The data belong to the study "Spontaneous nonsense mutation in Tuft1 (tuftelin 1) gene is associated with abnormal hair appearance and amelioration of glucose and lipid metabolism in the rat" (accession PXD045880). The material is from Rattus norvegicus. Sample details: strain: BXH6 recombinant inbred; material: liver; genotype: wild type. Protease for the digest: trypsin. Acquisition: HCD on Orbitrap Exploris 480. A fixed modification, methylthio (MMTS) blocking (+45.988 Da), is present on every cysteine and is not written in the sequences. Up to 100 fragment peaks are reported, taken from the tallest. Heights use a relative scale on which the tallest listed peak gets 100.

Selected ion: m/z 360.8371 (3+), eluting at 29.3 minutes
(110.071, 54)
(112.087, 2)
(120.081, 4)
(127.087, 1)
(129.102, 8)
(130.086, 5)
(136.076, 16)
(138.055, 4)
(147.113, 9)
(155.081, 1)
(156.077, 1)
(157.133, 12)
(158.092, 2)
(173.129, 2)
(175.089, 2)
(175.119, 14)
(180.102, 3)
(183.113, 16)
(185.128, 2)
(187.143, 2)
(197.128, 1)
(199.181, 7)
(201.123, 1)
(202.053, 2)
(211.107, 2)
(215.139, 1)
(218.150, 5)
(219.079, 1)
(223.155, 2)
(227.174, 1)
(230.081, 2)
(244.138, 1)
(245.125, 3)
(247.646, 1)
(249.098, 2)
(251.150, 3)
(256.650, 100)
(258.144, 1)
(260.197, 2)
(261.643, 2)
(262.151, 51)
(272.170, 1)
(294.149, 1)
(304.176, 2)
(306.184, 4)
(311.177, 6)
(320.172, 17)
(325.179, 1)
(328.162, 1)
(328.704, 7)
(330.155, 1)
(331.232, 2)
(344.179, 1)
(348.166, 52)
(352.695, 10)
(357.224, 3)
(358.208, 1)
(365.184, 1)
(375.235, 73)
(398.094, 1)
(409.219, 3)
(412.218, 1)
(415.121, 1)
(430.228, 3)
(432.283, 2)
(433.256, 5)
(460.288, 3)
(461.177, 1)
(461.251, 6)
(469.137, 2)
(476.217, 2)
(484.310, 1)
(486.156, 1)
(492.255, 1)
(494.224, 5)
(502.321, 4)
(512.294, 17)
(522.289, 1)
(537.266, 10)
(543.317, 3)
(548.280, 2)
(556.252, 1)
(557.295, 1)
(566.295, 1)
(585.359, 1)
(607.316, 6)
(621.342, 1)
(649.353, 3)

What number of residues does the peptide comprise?
It has 9 residues.

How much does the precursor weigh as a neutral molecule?
The expression (m/z − 1.00728) × 3 evaluates to 1079.489 Da.

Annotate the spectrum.
147.11 -> y1 +K, 218.15 -> y2 +A, 331.23 -> y3 +I, 432.28 -> y4 +T, 415.12 -> b3 +QHC, 486.16 -> b4 +A, 129.10 -> y1-H2O, 130.09 -> y1-NH3, 201.12 -> y2-NH3, 649.35 -> y6-NH3, 325.18 -> y6-NH3(2+), 249.10 -> b2-NH3, 398.09 -> b3-NH3, 469.14 -> b4-NH3, 110.07 -> Imm-H, 136.08 -> Imm-Y

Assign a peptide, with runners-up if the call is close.
QHCAYTIAK - 98%

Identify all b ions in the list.
b3 and b4.

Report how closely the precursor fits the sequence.
The error is +0.2 ppm relative to the theoretical m/z of 360.8370.

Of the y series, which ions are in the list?
y1, y2, y3 and y4.